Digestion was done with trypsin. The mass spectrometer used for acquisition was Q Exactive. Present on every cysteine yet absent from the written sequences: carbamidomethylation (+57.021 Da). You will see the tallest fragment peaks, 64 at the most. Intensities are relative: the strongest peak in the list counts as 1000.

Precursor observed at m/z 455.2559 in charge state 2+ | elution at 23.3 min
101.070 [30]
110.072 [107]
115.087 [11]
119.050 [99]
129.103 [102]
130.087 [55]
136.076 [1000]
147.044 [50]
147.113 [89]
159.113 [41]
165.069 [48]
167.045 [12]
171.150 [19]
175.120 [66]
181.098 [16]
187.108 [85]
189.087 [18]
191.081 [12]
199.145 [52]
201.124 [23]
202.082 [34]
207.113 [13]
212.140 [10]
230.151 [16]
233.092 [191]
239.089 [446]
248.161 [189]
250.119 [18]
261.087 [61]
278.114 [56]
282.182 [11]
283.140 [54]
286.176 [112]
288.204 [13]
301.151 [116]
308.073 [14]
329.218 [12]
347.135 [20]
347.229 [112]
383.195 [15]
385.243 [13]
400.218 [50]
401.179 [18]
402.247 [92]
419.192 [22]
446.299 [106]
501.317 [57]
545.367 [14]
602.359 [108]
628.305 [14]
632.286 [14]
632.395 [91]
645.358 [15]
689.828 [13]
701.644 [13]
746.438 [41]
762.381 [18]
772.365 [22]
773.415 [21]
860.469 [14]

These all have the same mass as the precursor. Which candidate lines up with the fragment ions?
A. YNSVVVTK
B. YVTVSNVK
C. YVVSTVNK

Answer: A
b and y ions with a match: 8 for A, 2 for B and 2 for C.

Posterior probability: 0.99
Peak identities: {"y1": 147.113, "y2": 248.161, "y3": 347.229, "y4": 446.299, "y5": 545.367, "y6": 632.395, "y7": 746.438, "b2": 278.114, "y1-H2O": 129.103, "y1-NH3": 130.087, "y2-H2O": 230.151, "y3-H2O": 329.218, "b2-NH3": 261.087, "b3-H2O": 347.135, "a2": 250.119, "internal-SV-CO": 159.113, "internal-VV-CO": 171.150, "internal-SV": 187.108, "internal-VV": 199.145, "internal-VT": 201.124, "internal-NS": 202.082, "internal-NSV-H2O": 283.140, "internal-SVV": 286.176, "internal-NSV": 301.151, "internal-SVVV": 385.243, "internal-NSVV": 400.218, "imm Y": 136.076}